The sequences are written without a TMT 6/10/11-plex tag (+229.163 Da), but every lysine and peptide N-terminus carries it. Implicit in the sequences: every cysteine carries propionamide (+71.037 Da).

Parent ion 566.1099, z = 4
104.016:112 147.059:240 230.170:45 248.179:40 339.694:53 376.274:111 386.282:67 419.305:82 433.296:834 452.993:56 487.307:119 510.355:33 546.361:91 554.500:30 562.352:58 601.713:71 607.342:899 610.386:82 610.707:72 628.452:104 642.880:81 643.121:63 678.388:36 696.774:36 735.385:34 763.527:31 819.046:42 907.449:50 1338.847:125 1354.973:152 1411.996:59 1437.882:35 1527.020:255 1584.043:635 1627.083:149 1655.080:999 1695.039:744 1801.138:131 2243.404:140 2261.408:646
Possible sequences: {"KKLVVVGDGACGK": "99%"}
Theoretical neutral mass: 2260.4112 Da; Mass error: -0.3 ppm; Matched intensity: 69%; Bonds covered: 9 of 12; Protein match: Rho-related GTP-binding protein RhoB (Rhob, P62746); Organism: Mus musculus; Precursor neutral mass: 2260.410 Da
What each peak is:
376.274  y1
433.296  y2
607.342  y3
339.694  y4^2
907.449  y7
386.282  b4^3
628.452  b5^2
419.305  b5^3
1354.973  b6
1411.996  b7
1527.020  b8
1584.043  b9
1655.080  b10
610.386  b11^3
819.046  b10-H2O^2
1627.083  a10
2261.408  precursor
230.170  whole tag

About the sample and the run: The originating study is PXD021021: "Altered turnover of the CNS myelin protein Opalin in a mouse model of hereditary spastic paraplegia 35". Species: Mus musculus. enzyme=trypsin. The experiment used LTQ Orbitrap Velos as its mass spectrometer. These are deconvoluted peaks, so an ion of higher charge, the precursor included, can appear at its 1+ m/z.